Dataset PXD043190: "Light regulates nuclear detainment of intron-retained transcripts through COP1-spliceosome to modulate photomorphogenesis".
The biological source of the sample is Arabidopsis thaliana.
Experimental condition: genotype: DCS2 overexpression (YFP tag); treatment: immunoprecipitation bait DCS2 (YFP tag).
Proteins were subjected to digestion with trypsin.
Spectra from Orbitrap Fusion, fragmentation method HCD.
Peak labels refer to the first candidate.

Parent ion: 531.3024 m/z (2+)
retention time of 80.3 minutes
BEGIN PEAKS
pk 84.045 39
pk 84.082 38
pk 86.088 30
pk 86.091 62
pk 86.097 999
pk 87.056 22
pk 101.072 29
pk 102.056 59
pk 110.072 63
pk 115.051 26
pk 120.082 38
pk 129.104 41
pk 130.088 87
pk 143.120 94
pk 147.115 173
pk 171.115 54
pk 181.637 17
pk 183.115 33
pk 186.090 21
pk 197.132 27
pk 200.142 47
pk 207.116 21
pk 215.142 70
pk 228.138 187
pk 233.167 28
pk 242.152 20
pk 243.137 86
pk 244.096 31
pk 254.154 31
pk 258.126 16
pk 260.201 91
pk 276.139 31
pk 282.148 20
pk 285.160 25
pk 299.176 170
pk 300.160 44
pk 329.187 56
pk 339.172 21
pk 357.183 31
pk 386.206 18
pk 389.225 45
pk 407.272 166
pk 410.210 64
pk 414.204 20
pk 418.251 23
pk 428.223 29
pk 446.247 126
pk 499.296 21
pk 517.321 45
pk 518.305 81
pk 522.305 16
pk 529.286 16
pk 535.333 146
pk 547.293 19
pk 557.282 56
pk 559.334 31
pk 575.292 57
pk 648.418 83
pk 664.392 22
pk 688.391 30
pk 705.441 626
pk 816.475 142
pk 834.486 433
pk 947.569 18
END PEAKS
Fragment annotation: y1 +K = 147.115 | y2 +I = 260.201 | y3 +F = 407.272 | y4 +Q = 535.333 | y5 +I = 648.418 | y6 +G = 705.441 | y7 +E = 834.486 | y8 +L = 947.569 | b2 +GG = 115.051 | b3 +L = 228.138 | b4 +E = 357.183 | b5 +G = 414.204 | y1-H2O = 129.104 | y1-NH3 = 130.088 | y4-H2O = 517.321 | y4-NH3 = 518.305 | y7-H2O = 816.475 | b4-H2O = 339.172 | a2 = 87.056 | a3 = 200.142 | a4 = 329.187 | a5 = 386.206 | p-H2O++ = 522.305 | GL-CO internal = 143.120 | GL internal = 171.115 | LE-CO internal = 215.142 | IQ internal = 242.152 | LE internal = 243.137 | QF internal = 276.139 | GLE-H2O internal = 282.148 | GIQ internal = 299.176 | GLE internal = 300.160 | IQF internal = 389.225 | EGIQ internal = 428.223 | GIQF internal = 446.247 | immonium E-H2O = 84.045 | immonium K-NH3 = 84.082 | immonium L/I = 86.097 | immonium Q = 101.072 | immonium E = 102.056 | immonium F = 120.082
Candidate: GGLEGIQFIK 99%
Modifications: none; Theoretical neutral mass: 1060.5917 Da; Intensity explained: 86%; Bonds covered: 8 of 9; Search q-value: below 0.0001; Observed mass: 1060.590 Da